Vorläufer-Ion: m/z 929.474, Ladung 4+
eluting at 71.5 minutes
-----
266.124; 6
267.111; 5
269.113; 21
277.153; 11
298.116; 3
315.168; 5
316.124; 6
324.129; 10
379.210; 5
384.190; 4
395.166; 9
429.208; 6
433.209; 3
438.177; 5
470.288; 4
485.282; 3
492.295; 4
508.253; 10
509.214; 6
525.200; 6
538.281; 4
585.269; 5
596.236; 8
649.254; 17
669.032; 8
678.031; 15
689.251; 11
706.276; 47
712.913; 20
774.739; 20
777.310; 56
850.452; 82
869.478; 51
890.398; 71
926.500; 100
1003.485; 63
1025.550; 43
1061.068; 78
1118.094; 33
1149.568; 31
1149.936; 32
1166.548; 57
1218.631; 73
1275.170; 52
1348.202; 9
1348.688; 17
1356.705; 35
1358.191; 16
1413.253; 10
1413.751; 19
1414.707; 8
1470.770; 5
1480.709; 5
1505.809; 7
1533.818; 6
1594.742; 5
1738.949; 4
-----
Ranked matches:
1. LLGSDRVVVLESRPTDNPTANSNLYILAGHENSY: probable, 90%
Modifications: none | Chemical formula: C161H256N46O55 | Matched intensity: 84% | Cleavages seen: 16 of 33 | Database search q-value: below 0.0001 | Source protein: Mitogen-activated protein kinase kinase kinase kinase 3 (Map4k3, Q99JP0) | Residues: 861-894
Ion assignments: internal-AGH = 266.124 | internal-HE = 267.111 | y2 = 269.113 | internal-LY = 277.153 | internal-SNL = 315.168 | y5-H2O^2+ = 316.124 | internal-GHE = 324.129 | internal-LAGH = 379.210 | internal-NPTA = 384.190 | internal-AGHE = 395.166 | internal-NSNL = 429.208 | b9^2+ = 470.288 | y5 = 649.254 | y6-NH3 = 689.251 | y6 = 706.276 | b13^2+ = 712.913 | b22^3+ = 774.739 | y7 = 777.310 | b24^3+ = 850.452 | b16^2+ = 869.478 | y8 = 890.398 | b17^2+ = 926.500 | y9 = 1003.485 | b19^2+ = 1025.550 | b20^2+ = 1061.068 | b21^2+ = 1118.094 | y10 = 1166.548 | b23^2+ = 1218.631 | b24^2+ = 1275.170 | b25-NH3^2+ = 1348.202 | b25^2+ = 1356.705 | b26^2+ = 1413.253 | b26^2+ isotope = 1413.751 | y13 = 1480.709 | b29^2+ = 1533.818 | y14 = 1594.742

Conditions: Material from Mus musculus was analysed. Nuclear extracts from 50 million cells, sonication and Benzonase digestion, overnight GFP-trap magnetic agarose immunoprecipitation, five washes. Peptides were produced with trypsin as the protease. Instrument and fragmentation method: Q Exactive HF-X, HCD.